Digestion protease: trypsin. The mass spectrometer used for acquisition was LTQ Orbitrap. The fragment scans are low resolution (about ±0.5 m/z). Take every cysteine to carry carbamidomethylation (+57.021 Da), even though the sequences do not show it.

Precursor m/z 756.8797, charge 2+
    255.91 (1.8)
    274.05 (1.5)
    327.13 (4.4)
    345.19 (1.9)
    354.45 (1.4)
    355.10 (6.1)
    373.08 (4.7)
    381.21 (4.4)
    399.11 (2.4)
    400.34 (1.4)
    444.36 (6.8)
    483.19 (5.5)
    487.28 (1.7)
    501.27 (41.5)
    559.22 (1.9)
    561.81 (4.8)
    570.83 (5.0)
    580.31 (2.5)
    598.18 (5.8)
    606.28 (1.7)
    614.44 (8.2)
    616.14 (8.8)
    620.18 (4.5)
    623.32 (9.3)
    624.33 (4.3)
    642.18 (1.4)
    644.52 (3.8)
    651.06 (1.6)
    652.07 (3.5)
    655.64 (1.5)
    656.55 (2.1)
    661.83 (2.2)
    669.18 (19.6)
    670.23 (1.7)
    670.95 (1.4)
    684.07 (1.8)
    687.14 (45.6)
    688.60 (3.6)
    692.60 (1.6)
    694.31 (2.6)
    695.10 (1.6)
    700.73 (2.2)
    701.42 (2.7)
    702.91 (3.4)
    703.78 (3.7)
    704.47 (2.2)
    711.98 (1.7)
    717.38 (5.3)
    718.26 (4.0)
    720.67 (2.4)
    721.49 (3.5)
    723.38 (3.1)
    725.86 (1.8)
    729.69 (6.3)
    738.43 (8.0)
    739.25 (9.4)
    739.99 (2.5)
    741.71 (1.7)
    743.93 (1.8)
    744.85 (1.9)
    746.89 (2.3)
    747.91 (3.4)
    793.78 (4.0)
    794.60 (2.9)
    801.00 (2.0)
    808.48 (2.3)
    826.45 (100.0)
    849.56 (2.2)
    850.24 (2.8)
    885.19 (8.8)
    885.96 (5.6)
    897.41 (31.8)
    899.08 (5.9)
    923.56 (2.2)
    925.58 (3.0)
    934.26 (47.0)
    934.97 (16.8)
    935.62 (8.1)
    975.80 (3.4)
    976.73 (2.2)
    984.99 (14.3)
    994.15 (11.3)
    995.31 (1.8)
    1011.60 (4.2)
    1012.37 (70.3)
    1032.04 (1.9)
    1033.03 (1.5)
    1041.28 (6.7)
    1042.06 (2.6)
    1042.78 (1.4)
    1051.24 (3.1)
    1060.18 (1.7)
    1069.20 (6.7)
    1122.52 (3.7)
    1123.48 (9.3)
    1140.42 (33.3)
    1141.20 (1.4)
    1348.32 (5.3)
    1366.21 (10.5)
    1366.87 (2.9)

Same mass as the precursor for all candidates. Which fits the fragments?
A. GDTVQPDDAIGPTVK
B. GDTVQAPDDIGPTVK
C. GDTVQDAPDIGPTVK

C = GDTVQDAPDIGPTVK.

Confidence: confident
Ions assigned: 826.45 y8 | 1012.37 y10 or b10 | 687.14 b7 | 501.27 y5 or b5 | 1140.42 y11 | 897.41 y9 | 669.18 b7-H2O | 1123.48 y11-NH3 | 616.14 b6 | 614.44 y6 | 444.36 y4 | 355.10 b4-H2O | 598.18 b6-H2O | 570.83 y11^2 | 373.08 b4 | 1122.52 y11-H2O | 1051.24 b11-H2O | 808.48 y8-H2O